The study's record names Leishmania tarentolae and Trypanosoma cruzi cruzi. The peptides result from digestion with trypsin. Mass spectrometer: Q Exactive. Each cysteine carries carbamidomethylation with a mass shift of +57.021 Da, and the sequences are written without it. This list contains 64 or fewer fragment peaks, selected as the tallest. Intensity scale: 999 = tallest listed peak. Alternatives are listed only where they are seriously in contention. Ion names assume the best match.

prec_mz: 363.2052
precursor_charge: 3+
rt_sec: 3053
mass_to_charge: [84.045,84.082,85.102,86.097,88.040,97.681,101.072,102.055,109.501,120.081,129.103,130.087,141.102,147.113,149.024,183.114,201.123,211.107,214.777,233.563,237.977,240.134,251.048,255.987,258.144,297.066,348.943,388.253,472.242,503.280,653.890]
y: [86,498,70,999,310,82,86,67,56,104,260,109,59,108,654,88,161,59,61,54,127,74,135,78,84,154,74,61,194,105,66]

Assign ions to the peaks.
y(1) +K 147.113 | y(3) +LQ 388.253 | y(4) +D 503.280 | b(2) +KE 258.144 | b(4) +VD 472.242 | y(1)-H2O 129.103 | y(1)-NH3 130.087 | b(2)-H2O 240.134 | immonium E-H2O 84.045 | immonium K-NH3 84.082 | immonium L/I 86.097 | immonium D 88.040 | immonium Q 101.072 | immonium E 102.055

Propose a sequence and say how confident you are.
KEVDLDLQK
Estimated probability: 0.99
Not ruled out: none in contention

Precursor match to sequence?
Taking 363.2046 as the calculated m/z, the error equals +1.5 ppm.

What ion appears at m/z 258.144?
The signal at m/z 258.144 corresponds to b(2), namely the first 2 residues (KE), charge 1+.